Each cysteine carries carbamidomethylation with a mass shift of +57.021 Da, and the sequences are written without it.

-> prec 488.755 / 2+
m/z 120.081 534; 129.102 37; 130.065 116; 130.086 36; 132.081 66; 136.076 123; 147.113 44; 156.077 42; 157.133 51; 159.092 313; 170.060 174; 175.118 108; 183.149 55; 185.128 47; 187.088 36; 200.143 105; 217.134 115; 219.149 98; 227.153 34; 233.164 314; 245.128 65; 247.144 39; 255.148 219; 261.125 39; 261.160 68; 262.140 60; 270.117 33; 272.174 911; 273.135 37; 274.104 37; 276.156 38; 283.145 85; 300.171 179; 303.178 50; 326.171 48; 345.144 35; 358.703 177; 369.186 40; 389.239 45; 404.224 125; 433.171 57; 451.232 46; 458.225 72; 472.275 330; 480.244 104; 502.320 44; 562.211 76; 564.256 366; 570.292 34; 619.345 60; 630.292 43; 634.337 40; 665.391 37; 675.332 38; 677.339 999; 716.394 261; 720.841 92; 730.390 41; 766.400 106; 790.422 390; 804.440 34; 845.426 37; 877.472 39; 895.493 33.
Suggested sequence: WLLCTGAR (99%)
Mods: only the fixed ones | Calculated monoisotopic mass: 975.4960 Da | Share of listed intensity explained: 43% | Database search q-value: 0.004 | Source protein: Small ribosomal subunit protein uS7 (Rps5, P24050) | Measured neutral mass: 975.495 Da | Termini: one end was not made by the enzyme
Labelled peaks: immonium W (159.092); y1 (175.118); a2 (272.174); b2 (300.171); y3 (303.178); y4 (404.224); p-NH3++ (480.244); y5 (564.256); y6 (677.339); y7 (790.422)

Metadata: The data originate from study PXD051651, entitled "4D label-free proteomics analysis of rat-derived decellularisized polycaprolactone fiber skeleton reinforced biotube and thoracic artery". Source organism: Rattus norvegicus. Recorded for this sample: material: decellularized polycaprolactone fiber reinforced biotube. Enzyme: trypsin. Run on Orbitrap Fusion, fragmented with HCD.